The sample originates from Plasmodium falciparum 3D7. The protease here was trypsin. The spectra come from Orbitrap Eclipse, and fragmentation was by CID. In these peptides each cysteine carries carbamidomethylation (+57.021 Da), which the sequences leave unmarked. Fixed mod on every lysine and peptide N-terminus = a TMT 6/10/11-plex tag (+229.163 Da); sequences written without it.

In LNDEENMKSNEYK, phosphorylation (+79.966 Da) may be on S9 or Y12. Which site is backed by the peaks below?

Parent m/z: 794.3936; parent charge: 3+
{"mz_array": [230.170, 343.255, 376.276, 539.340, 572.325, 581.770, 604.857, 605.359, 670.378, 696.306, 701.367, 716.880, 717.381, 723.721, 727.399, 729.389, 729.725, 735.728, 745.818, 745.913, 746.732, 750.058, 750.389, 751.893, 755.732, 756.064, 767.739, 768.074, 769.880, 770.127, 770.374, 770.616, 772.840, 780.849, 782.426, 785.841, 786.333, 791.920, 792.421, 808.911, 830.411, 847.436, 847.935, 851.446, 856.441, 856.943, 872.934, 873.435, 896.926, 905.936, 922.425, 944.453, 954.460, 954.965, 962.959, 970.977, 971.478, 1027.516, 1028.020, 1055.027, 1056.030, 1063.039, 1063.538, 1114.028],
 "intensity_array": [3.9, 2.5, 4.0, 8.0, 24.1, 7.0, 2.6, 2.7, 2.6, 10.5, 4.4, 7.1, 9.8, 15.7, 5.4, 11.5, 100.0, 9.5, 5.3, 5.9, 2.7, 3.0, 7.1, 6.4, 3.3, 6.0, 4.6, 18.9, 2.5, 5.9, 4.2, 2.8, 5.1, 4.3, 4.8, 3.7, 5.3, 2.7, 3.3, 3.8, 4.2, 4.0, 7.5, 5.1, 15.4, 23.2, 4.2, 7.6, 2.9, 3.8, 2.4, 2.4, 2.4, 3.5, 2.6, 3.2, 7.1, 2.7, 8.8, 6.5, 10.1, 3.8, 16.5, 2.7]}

Localization to S9 is in line with y2 at 539.340 and y4 at 782.426; localization to Y12 is not. LNDEENMKS(ph)NEYK, with S9 as the site.

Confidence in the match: firm
Annotated peaks:
572.33: b3
856.94: y10-H3PO4++ M+1
856.44: y10-H3PO4++
717.38: b8++ M+1
539.34: y2
873.44: b11-H3PO4++ M+1
716.88: b8++
971.48: y12-H3PO4++ M+1
727.40: y8-H3PO4++
851.45: y5-H3PO4
782.43: y4
701.37: b4
830.41: b5
872.93: b11-H3PO4++
376.28: y1
230.17: tag ion
954.97: b12-H3PO4++ M+1
792.42: y9-H3PO4++ M+1
970.98: y12-H3PO4++
791.92: y9-H3PO4++
605.36: y6-H3PO4++ M+1
604.86: y6-H3PO4++
670.38: y7-H3PO4++
343.26: b1
954.46: b12-H3PO4++
944.45: b6